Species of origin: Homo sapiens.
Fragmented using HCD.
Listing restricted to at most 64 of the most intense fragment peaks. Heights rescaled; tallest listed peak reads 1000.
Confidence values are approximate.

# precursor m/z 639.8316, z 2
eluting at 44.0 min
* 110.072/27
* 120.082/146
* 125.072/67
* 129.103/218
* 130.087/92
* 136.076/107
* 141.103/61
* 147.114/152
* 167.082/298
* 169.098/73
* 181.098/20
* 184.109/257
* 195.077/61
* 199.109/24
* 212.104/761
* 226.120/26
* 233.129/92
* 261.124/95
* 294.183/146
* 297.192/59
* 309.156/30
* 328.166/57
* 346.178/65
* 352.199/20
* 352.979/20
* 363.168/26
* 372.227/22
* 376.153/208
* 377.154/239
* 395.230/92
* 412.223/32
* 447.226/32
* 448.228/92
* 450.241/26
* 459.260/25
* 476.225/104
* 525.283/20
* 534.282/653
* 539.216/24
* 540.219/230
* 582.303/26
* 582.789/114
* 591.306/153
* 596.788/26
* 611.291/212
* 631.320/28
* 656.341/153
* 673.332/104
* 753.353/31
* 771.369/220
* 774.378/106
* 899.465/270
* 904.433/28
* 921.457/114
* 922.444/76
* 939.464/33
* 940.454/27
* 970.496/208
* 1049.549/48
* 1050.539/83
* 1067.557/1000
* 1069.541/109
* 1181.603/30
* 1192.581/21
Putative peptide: PNPAKDNFTFK
Conf.: 99%
Close rivals: n/a
Modifications: none
Elemental formula: C59H87N15O17
Precursor error: +6.4 ppm
Share of listed intensity explained: 67%
Bonds covered: 9 of 10
Protein match: mRNA export factor RAE1 (RAE1, P78406)
Protein's organism: Homo sapiens
Precursor neutral mass: 1277.649 Da
Order taken from the database: N7-F8
Assigned peaks: 147.114 -> y1, 294.183 -> y2, 395.230 -> y3, 656.341 -> y5, 771.369 -> y6, 899.465 -> y7, 450.241 -> y7++, 970.496 -> y8, 1067.557 -> y9, 534.282 -> y9++, 1181.603 -> y10, 591.306 -> y10++, 212.104 -> b2, 309.156 -> b3, 129.103 -> y1-H2O, 130.087 -> y1-NH3, 753.353 -> y6-H2O, 1049.549 -> y9-H2O, 1050.539 -> y9-NH3, 525.283 -> y9-H2O++, 582.303 -> y10-H2O++, 582.789 -> y10-NH3++, 195.077 -> b2-NH3, 363.168 -> b4-NH3, 184.109 -> a2, 631.320 -> prec-NH3++, 141.103 -> int(PA-CO), 169.098 -> int(PA), 297.192 -> int(PAK), 412.223 -> int(PAKD), 673.332 -> int(PAKDNF), 120.082 -> imm. F